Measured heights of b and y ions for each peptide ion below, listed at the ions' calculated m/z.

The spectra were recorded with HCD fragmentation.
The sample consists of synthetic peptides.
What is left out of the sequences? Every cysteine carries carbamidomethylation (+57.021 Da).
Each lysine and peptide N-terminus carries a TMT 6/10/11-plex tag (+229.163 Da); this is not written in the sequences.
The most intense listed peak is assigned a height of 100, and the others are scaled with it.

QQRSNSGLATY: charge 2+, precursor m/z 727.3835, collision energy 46
182.081 [87] [y1], 283.129 [36] [y2], 358.229 [80] [b1], 422.235 [15] [b5(2+)], 465.751 [26] [b6(2+)]
486.287 [65] [b2], 494.262 [100] [b7(2+)], 550.804 [30] [b8(2+)], 586.323 [8] [b9(2+)], 642.388 [8] [b3]
729.421 [8] [b4], 843.463 [9] [b5], 930.495 [10] [b6], 968.480 [5] [y9], 987.517 [54] [b7]
1100.601 [12] [b8]

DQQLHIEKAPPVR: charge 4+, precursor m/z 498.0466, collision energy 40
175.119 [59] [y1], 274.187 [2] [y2], 345.197 [31] [b1], 371.240 [7] [y3], 425.929 [6] [y9(3+)]
426.232 [15] [b5(2+)], 448.798 [16] [y6(2+)], 468.293 [32] [y4], 473.256 [50] [b2], 484.285 [21] [b8(3+)]
507.965 [18] [b9(3+)], 513.319 [48] [y7(2+)], 539.330 [13] [y5], 547.296 [6] [b7(2+)], 569.861 [71] [y8(2+)]
601.314 [100] [b3], 638.390 [35] [y9(2+)], 694.932 [5] [y10(2+)], 714.398 [58] [b4], 725.925 [1] [b8(2+)]
851.457 [7] [b5], 896.588 [2] [y6], 1025.630 [6] [y7], 1093.584 [1] [b7], 1138.715 [4] [y8]

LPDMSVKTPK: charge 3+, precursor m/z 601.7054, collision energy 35
343.254 [70] [b1], 376.276 [14] [y1], 466.321 [11] [y4(2+)], 473.328 [33] [y2], 515.855 [6] [y5(2+)]
555.334 [27] [b3], 559.371 [8] [y6(2+)], 574.376 [11] [y3], 615.370 [12] [b7(2+)], 624.891 [62] [y7(2+)]
665.894 [11] [b8(2+)], 682.405 [4] [y8(2+)], 686.374 [3] [b4], 730.931 [100] [y9(2+)], 773.406 [3] [b5]
872.475 [3] [b6], 931.634 [3] [y4]

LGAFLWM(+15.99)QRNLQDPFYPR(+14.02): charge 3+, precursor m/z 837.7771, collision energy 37
189.135 [7] [y1], 286.187 [8] [y2], 343.254 [11] [b1], 400.276 [4] [b2], 449.251 [1] [y3]
471.313 [8] [b3], 596.319 [1] [y4], 618.381 [16] [b4], 660.346 [1] [y10(2+)], 693.372 [100] [y5]
724.376 [3] [y11(2+)], 731.465 [19] [b5], 788.437 [4] [b11(2+)], 808.399 [2] [y6], 852.466 [2] [b12(2+)]
909.980 [15] [b13(2+)], 917.545 [6] [b6], 936.457 [3] [y7], 1032.040 [2] [b15(2+)], 1049.542 [2] [y8]
1064.580 [1] [b7], 1163.584 [3] [y9]

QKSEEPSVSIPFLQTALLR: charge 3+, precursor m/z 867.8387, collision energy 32
175.119 [6] [y1], 288.203 [1] [y2], 401.287 [2] [y3], 401.763 [2] [b3(2+)], 466.284 [17] [b4(2+)]
472.324 [3] [y4], 529.821 [28] [y9(2+)], 530.806 [59] [b5(2+)], 573.372 [6] [y5], 579.332 [7] [b6(2+)]
586.364 [3] [y10(2+)], 622.848 [31] [b7(2+)], 672.382 [40] [b8(2+)], 701.430 [9] [y6], 715.898 [100] [b9(2+)]
771.456 [3] [y14(2+)], 772.440 [50] [b10(2+)], 814.515 [9] [y7], 820.967 [2] [b11(2+)], 894.501 [5] [b12(2+)]
931.561 [2] [b4], 951.043 [2] [b13(2+)], 961.583 [6] [y8], 1058.636 [82] [y9], 1060.604 [14] [b5]
1122.644 [2] [y18(2+)], 1171.720 [4] [y10], 1214.199 [1] [b18(2+)], 1258.752 [10] [y11], 1343.757 [1] [b8]
1357.820 [2] [y12], 1430.789 [2] [b9], 1541.905 [5] [y14], 1543.873 [4] [b10]

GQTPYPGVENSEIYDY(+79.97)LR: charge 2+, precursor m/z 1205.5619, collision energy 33
175.119 [27] [y1], 287.192 [15] [b1], 288.203 [4] [y2], 415.250 [51] [b2], 516.298 [100] [b3]
531.233 [49] [y3], 646.260 [9] [y4], 776.414 [94] [b5], 809.323 [24] [y5], 817.859 [13] [y13(2+)]
922.407 [20] [y6], 930.488 [8] [b7], 998.440 [5] [y16(2+)], 1029.557 [16] [b8], 1138.482 [11] [y8]
1158.599 [15] [b9], 1252.525 [11] [y9], 1272.642 [10] [b10], 1381.567 [11] [y10], 1480.636 [5] [y11]
1488.717 [12] [b12], 1537.657 [8] [y12], 1601.801 [7] [b13], 1634.710 [41] [y13], 1879.891 [6] [b15]
1894.826 [23] [y15]

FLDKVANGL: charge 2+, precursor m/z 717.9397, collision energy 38
189.123 [3] [y2], 303.166 [3] [y3], 377.239 [53] [b1], 473.282 [3] [y7(2+)], 481.807 [59] [b4(2+)]
490.323 [24] [b2], 531.342 [66] [b5(2+)], 566.860 [61] [b6(2+)], 605.350 [100] [b3], 623.882 [72] [b7(2+)]
652.392 [30] [b8(2+)], 830.530 [42] [y6], 945.557 [15] [y7], 962.608 [4] [b4], 1058.641 [18] [y8]
1061.676 [4] [b5], 1132.713 [3] [b6]

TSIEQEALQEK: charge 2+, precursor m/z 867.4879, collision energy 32
331.218 [52] [b1], 376.276 [100] [y1], 418.250 [62] [b2], 505.318 [52] [y2], 531.334 [48] [b3]
633.377 [71] [y3], 660.377 [86] [b4], 746.461 [48] [y4], 788.435 [43] [b5], 817.498 [62] [y5]
917.478 [67] [b6], 946.541 [33] [y6], 988.515 [71] [b7], 1074.599 [48] [y7], 1101.599 [52] [b8]
1203.642 [48] [y8], 1229.657 [29] [b9], 1316.726 [19] [y9], 1358.700 [29] [b10], 1403.758 [33] [y10]

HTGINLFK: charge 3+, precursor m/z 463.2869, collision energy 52
184.118 [89] [b1(2+)], 234.642 [36] [b2(2+)], 263.153 [34] [b3(2+)], 319.695 [1] [b4(2+)], 367.229 [100] [b1]
376.276 [81] [y1], 376.716 [1] [b5(2+)], 468.277 [26] [b2], 523.344 [33] [y2], 525.298 [61] [b3]
636.428 [3] [y3], 638.382 [5] [b4], 752.425 [3] [b5]

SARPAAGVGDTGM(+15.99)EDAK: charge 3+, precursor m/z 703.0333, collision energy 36
272.674 [5] [b3(2+)], 317.202 [2] [b1], 376.276 [16] [y1], 388.239 [2] [b2], 392.237 [3] [b6(2+)]
419.713 [1] [y5(2+)], 420.748 [4] [b7(2+)], 447.313 [42] [y2], 470.282 [4] [b8(2+)], 498.793 [4] [b9(2+)]
544.340 [5] [b3], 556.307 [100] [b10(2+)], 562.340 [19] [y3], 606.830 [9] [b11(2+)], 635.341 [13] [b12(2+)]
691.382 [20] [y4], 708.859 [5] [b13(2+)], 773.380 [5] [b14(2+)], 783.467 [2] [b6], 830.894 [12] [b15(2+)]
838.418 [1] [y5], 840.489 [2] [b7], 866.412 [2] [b16(2+)], 895.439 [4] [y6], 996.487 [10] [y7]
1111.606 [12] [b10], 1212.653 [2] [b11], 1269.675 [4] [b12]